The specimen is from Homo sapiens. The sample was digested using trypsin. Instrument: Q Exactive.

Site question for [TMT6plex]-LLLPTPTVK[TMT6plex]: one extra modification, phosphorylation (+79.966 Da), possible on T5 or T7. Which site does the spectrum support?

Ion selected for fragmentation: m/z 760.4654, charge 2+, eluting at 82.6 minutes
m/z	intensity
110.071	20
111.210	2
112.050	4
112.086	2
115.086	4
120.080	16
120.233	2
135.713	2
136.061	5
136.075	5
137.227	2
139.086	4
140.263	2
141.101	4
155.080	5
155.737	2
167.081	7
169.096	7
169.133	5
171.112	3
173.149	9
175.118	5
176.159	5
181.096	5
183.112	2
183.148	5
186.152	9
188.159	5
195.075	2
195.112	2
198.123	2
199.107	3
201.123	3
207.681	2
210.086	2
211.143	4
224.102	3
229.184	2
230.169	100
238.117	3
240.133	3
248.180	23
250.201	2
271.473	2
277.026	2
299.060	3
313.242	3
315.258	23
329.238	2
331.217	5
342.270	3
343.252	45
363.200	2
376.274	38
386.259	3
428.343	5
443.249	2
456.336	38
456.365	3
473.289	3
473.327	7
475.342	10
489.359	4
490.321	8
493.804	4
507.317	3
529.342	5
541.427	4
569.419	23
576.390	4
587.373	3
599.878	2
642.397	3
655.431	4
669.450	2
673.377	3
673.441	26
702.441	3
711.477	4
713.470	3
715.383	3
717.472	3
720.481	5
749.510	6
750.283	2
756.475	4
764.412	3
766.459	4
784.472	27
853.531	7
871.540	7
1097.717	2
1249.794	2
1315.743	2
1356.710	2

The modification is placed on T5, which gives [TMT6plex]-LLLPT[Phospho]PTVK[TMT6plex]. T5 fits y3 at 576.390 and y4 at 673.441; the alternative, T7, fails to.

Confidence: 99%
Ion assignments:
230.169	whole tag
315.258	a1
343.252	b1
376.274	y1
428.343	a2
456.336	b2
475.342	y2
541.427	a3
569.419	b3
576.390	y3
655.431	y4-H2O
673.441	y4
711.477	parent-H3PO4 2+
749.510	b5-H3PO4
756.475	y5-H3PO4
853.531	y6-H3PO4